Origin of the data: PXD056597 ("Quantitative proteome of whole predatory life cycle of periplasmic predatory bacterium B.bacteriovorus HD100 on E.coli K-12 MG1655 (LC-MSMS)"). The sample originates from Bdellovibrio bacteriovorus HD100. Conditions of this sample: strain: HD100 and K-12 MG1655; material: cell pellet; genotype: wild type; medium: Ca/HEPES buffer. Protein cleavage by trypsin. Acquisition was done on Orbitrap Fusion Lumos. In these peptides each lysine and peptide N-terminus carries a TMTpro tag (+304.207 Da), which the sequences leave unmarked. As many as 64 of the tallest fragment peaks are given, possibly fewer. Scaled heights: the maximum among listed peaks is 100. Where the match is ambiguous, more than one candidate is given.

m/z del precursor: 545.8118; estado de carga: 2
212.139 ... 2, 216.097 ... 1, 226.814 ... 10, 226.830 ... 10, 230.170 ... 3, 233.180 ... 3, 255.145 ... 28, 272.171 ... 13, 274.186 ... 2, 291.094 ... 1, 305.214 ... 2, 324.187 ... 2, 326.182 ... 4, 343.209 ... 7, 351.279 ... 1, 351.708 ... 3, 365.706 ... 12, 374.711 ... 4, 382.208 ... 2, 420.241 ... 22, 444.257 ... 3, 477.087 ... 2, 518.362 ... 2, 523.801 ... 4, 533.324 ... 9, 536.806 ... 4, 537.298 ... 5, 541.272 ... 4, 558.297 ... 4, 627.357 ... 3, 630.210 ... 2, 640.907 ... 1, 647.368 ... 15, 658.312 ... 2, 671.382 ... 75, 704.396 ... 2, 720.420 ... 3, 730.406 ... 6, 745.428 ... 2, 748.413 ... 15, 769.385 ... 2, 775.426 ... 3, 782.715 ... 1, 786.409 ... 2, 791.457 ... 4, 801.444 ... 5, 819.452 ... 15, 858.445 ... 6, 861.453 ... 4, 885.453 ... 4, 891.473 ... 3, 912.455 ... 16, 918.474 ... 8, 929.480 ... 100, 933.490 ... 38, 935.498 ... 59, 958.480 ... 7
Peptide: DINTAPR [confident, 99%]
PTMs: only the fixed ones
Chemical formula: C40[13C]7H80N12[15N]2O15
Calculated monoisotopic mass: 1089.6103 Da
Precursor error: -1.2 ppm
Backbone bonds with an ion: 5 of 6
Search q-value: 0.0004
Source protein: Flagellar L-ring protein (flgH, Q6MQD8)
Residues: 41-47
Organism: Bdellovibrio bacteriovorus
Neutral mass: 1089.609 Da
Residues whose order the peaks leave open: P6-R7
Fragment ions: 272.171 y2, 343.209 y3, 444.257 y4, 558.297 y5, 671.382 y6, 420.241 b1, 533.324 b2, 647.368 b3, 748.413 b4, 819.452 b5, 255.145 y2-17, 326.182 y3-17, 541.272 y5-17, 730.406 b4-18, 801.444 b5-18, 720.420 a4, 791.457 a5, 536.806 precursor-18^2+, 537.298 precursor-17^2+, 216.097 internal NT, 305.214 whole tag